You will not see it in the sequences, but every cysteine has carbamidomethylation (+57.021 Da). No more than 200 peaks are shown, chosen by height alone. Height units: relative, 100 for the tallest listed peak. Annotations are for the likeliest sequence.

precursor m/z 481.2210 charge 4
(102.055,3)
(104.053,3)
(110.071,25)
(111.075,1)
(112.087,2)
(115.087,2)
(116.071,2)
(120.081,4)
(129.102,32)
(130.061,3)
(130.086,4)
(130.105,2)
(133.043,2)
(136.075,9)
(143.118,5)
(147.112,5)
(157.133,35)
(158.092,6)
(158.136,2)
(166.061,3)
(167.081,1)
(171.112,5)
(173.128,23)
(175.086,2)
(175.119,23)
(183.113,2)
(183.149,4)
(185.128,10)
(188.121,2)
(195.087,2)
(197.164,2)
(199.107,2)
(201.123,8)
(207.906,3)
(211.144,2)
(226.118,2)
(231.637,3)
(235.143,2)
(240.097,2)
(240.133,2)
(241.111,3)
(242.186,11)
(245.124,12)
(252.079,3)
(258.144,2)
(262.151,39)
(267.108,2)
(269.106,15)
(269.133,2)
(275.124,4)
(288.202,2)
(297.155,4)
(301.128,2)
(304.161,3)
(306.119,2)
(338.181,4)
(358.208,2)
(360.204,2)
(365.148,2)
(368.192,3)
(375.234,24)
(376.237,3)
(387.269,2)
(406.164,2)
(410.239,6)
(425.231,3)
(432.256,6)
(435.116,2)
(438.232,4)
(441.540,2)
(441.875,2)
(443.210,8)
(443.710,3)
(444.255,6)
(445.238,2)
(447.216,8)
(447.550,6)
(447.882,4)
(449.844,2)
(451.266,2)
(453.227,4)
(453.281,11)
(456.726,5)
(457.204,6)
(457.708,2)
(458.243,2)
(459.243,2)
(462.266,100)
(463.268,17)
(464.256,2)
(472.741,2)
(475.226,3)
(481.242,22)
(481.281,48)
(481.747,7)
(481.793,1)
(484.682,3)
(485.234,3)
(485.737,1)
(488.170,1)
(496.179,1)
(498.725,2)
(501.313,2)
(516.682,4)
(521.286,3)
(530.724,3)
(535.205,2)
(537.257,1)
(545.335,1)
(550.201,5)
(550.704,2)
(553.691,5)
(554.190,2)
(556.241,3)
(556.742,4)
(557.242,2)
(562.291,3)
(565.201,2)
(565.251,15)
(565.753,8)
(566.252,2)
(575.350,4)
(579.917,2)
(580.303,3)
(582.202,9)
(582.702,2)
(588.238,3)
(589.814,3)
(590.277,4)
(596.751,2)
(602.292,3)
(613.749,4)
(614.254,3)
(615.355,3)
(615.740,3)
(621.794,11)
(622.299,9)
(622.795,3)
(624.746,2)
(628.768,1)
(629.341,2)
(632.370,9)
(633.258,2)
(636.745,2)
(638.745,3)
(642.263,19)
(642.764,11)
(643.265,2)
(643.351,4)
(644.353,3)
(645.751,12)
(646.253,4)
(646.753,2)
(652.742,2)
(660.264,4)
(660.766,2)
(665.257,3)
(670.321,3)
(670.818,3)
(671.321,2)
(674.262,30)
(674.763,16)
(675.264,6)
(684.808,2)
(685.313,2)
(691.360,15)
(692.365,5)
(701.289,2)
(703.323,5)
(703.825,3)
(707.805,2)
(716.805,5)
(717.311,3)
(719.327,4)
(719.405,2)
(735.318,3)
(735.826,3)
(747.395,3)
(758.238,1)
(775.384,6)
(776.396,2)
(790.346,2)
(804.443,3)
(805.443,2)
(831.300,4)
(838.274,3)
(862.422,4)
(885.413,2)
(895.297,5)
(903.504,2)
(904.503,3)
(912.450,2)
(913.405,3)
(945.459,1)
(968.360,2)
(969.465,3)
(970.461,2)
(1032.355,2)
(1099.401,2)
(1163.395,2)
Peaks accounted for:
m/z 102.055: E immonium
m/z 104.053: M immonium
m/z 110.071: H immonium
m/z 111.075: H immonium M+1
m/z 112.087: R-NH3 immonium
m/z 143.118: int(GI-CO)
m/z 157.133: a2
m/z 158.092: y1-NH3
m/z 158.136: a2 M+1
m/z 171.112: int(GI)
m/z 173.128: int(IS-CO)
m/z 175.119: y1
m/z 183.113: int(IS-H2O)
m/z 185.128: b2
m/z 188.121: y3 2+
m/z 195.087: int(GH)
m/z 201.123: int(IS)
m/z 231.637: y4 2+
m/z 240.133: int(GIS-H2O)
m/z 241.111: int(MH-CO)
m/z 245.124: y2-NH3
m/z 258.144: int(GIS)
m/z 262.151: y2
m/z 267.108: int(HE)
m/z 269.106: int(MH)
m/z 275.124: int(HH)
m/z 358.208: y3-NH3
m/z 375.234: y3
m/z 376.237: y3 M+1
m/z 406.164: int(MHH)
m/z 425.231: a4
m/z 435.116: int(M[Oxidation]DDG)
m/z 444.255: y4-H2O
m/z 445.238: y4-NH3
m/z 449.844: b12 3+
m/z 453.227: b4
m/z 457.204: b8 2+
m/z 457.708: b8 2+ M+1
m/z 462.266: y4
m/z 463.268: y4 M+1
m/z 530.724: b9 2+
m/z 535.205: int(MHHE)
m/z 565.251: y10-NH3 2+
m/z 565.753: y10-NH3 2+ M+1
m/z 566.252: y10-NH3 2+ M+2
m/z 575.350: y5
m/z 579.917: y15 3+
m/z 588.238: b10 2+
m/z 632.370: y6
m/z 636.745: b11-H2O 2+
m/z 645.751: b11 2+
m/z 646.253: b11 2+ M+1
m/z 646.753: b11 2+ M+2
m/z 665.257: b12-H2O 2+
m/z 674.262: b12 2+
m/z 674.763: b12 2+ M+1
m/z 675.264: b12 2+ M+2
m/z 703.323: y13-CH4SO 2+
m/z 703.825: y13-CH4SO 2+ M+1
m/z 719.327: b6
m/z 735.318: y13 2+
m/z 735.826: y13 2+ M+1
m/z 747.395: y7
m/z 862.422: y8
m/z 885.413: a8
m/z 913.405: b8
m/z 945.459: y9-CH4SO
Top hit: AIMHHEGHM[Oxidation]DDGISLSR (0.99)
Modifications: oxidation on M9 | Theoretical neutral mass: 1920.8571 Da | Mass error: -1.1 ppm | Share of listed intensity explained: 51% | Bond coverage: 12 of 16 | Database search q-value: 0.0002 | Stretches of unproven order: A1-I2, M3-H4, H5-E6, G7-H8

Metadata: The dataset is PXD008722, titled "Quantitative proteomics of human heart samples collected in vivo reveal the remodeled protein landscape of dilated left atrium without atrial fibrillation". This sample is of Homo sapiens origin. Sample details: material: right atrium biopsy; clinical group: mitral valve regurgitation; fraction: 3. The protein sample was treated with trypsin for digestion. Instrument used: Q Exactive. Fragmentation used: HCD.